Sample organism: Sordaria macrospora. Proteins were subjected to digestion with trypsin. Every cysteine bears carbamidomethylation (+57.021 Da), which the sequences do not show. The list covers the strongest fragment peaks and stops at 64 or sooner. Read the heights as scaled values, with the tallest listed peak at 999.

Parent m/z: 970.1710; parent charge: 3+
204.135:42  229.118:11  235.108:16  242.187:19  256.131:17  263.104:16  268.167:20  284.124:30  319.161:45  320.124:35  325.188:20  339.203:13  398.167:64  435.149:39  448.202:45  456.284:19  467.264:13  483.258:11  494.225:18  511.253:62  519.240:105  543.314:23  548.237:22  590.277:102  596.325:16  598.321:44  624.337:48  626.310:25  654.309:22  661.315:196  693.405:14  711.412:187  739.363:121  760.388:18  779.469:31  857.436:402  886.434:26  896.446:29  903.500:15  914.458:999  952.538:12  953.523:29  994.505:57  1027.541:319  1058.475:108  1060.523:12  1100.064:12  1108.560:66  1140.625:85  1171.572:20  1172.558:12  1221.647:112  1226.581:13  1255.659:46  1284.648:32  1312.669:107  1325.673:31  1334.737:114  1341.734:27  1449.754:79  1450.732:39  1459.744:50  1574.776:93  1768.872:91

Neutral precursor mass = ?
M = (m/z − 1.00728) × 3 = 2907.491 Da.

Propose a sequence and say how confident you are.
LKVDSPAPGENLIDFGDLLGPVAAAEDGK, 0.99

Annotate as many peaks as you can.
y2 at 204.135; ID internal at 229.118; DF-CO internal at 235.108; b2 at 242.187; SPA internal at 256.131; DF internal at 263.104; LGP internal at 268.167; PGE internal at 284.124; y3 at 319.161; DFG internal at 320.124; GPVA internal at 325.188; PVAA internal at 339.203; PGEN internal at 398.167; DFGD internal at 435.149; y4 at 448.202; b4 at 456.284; PGENL internal at 511.253; y5 at 519.240; b5 at 543.314; y6 at 590.277; PGENLI internal at 624.337; y7 at 661.315; b7 at 711.412; y8 at 760.388; y9 at 857.436; y10-H2O at 896.446; y10 at 914.458; b10 at 994.505; y11 at 1027.541; b11 at 1108.560; y12 at 1140.625; b12 at 1221.647; y13 at 1255.659; y26^2+ at 1284.648; y14 at 1312.669; b13 at 1334.737; b14 at 1449.754; y15 at 1459.744; y16 at 1574.776; b17 at 1768.872